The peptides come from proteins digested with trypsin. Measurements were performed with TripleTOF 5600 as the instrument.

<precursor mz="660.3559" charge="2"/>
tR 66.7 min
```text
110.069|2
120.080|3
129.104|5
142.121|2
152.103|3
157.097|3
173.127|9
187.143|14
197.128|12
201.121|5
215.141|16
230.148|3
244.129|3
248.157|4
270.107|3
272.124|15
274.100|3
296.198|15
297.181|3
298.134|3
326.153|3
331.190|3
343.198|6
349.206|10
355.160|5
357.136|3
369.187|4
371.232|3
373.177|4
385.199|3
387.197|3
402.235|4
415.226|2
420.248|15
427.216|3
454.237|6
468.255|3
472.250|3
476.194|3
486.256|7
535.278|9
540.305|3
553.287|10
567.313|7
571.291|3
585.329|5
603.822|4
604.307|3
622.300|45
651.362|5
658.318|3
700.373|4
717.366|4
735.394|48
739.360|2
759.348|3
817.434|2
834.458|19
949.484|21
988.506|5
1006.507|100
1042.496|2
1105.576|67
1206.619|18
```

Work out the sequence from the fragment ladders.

Precursor m/z 660.3559, charge 2+, neutral mass 1318.697 Da.

Reading the y ions from the C-terminus, with water plus a proton (19.018) as the start:
y2 248.157: +229.139 = tentatively K + T, order unknown
y3 349.206: +101.049 = T
y4 420.248: +71.042 = A
y5 535.278: +115.030 = D
y6 622.300: +87.022 = S
y7 735.394: +113.094 = L/I
y8 834.458: +99.064 = V
y9 949.484: +115.026 = D
y10 1006.507: +57.023 = G
y11 1105.576: +99.069 = V
y12 1206.619: +101.043 = T
Intact peptide (MH+) less the final y ion: 113.09 = L/I

b series | from N-terminus | start H+ (1.007):
b2 215.141: +214.134 = tentatively L/I + T, order unknown
b? 371.232: +156.091 = tentatively R, or G + V, order unknown
b? 486.256: +115.024 = D
b? 585.329: +99.073 = V

Together the steps give LTVGDVLSDAT[gap 229.139], with each open stretch written as its mass. L stands for leucine or isoleucine, which have the same mass.

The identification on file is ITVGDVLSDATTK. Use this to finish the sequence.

TK accounts for the 229.139 gap (calc. 229.143).
Peptide mass: 1318.698 Da (calculated).

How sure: almost certain
Assigned peaks:
y1-H2O	129.104
int(VG)	157.097
a2	187.143
b2-H2O	197.128
b2	215.141
y2-H2O	230.148
y2	248.157
int(VGD)	272.124
b3-H2O	296.198
y3	349.206
b4	371.232
y4-H2O	402.235
y4	420.248
b5	486.256
y5	535.278
y11++	553.287
b6-H2O	567.313
b6	585.329
y12++	603.822
y6	622.300
precursor-H2O++	651.362
y7-H2O	717.366
y7	735.394
y8-NH3	817.434
y8	834.458
y9	949.484
y10-H2O	988.506
y10	1006.507
y11	1105.576
y12	1206.619